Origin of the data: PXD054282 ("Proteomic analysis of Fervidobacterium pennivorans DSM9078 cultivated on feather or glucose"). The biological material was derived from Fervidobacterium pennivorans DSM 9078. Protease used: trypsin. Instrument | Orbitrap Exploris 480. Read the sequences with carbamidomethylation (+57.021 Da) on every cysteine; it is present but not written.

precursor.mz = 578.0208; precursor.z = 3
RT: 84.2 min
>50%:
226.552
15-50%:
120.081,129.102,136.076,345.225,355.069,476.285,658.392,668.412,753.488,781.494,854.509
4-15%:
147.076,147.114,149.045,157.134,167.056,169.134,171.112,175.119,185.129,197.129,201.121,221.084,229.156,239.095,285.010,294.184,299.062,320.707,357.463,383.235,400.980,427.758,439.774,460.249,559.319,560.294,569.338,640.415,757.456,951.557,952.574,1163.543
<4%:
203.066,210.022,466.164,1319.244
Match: GIRLEVIPPVVVDGIR (99%)
PTMs: none
Molecular formula: C79H138N22O21
Calculated monoisotopic mass: 1731.0407 Da
Backbone bonds with an ion: 11 of 15
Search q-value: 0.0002
Protein's organism: Fervidobacterium pennivorans
Precursor neutral mass: 1731.041 Da
Ion assignments: PV-CO internal (169.13); b2 (171.11); y1 (175.12); PV internal (197.13); y3 (345.23); y8++ (427.76); b8++ (439.77); y4 (460.25); y9++ (476.29); y5 (559.32); b5 (569.34); a6 (640.42); y6 (658.39); b6 (668.41); y7 (757.46); b7 (781.49); y8 (854.51); y9 (951.56)